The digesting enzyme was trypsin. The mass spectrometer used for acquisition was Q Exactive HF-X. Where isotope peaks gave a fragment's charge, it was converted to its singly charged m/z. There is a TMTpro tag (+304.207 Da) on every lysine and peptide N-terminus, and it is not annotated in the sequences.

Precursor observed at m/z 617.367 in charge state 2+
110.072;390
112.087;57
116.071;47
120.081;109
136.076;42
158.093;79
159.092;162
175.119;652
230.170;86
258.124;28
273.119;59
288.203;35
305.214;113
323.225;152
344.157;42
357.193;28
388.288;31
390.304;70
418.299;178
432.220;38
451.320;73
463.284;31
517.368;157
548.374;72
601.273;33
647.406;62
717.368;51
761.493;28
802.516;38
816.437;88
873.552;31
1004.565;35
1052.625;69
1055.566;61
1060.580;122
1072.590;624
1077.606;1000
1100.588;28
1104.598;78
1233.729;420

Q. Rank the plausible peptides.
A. LVVWAADR
Probability correct: 0.98

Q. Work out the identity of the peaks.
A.
imm R-NH3 112.087
y1-NH3 158.093
imm W 159.092
y1 175.119
y2-NH3 273.119
whole tag 305.214
y3-NH3 344.157
internal VWA 357.193
a1 390.304
b1 418.299
y4 432.220
b2 517.368
y5-NH3 601.273
y6 717.368
b4 802.516
y7 816.437
b5 873.552
precursor 1233.729

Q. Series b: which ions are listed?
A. b1, b2, b4 and b5.